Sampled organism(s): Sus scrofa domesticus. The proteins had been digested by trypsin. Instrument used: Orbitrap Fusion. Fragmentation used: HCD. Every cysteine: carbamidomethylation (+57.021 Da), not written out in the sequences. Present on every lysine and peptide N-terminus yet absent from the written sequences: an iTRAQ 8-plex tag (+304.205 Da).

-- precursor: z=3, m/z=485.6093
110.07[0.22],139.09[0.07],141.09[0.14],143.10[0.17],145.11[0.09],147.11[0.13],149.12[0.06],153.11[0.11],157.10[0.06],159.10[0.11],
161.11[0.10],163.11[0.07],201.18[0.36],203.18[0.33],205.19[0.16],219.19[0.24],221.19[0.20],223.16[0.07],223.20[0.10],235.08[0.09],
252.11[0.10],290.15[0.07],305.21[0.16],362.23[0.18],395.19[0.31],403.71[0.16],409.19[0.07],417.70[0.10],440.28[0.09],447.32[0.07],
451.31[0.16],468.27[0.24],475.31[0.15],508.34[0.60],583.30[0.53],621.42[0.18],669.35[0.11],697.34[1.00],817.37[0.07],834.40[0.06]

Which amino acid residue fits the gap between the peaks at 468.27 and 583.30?
The step is 115.03; aspartate (D) has residue mass 115.03 and matches it.

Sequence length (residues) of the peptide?
Peptide length = 7 residues.

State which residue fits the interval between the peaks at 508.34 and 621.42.
The match is leucine or isoleucine (L/I): gap 113.08, residue mass 113.08.

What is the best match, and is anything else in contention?
#1 YDNHLGK (99%)

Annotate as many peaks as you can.
Imm-H = 110.07, int(NH) = 252.11, b4-NH3++ = 409.19, b4++ = 417.70, a1 = 440.28, y1 = 451.31, b1 = 468.27, y2 = 508.34, b2 = 583.30, y3 = 621.42, a3 = 669.35, b3 = 697.34, b4-NH3 = 817.37, b4 = 834.40

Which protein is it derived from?
Myosin-7 (MYH7, P79293), residues 553 to 559; it is shared, with other genes numbering 22.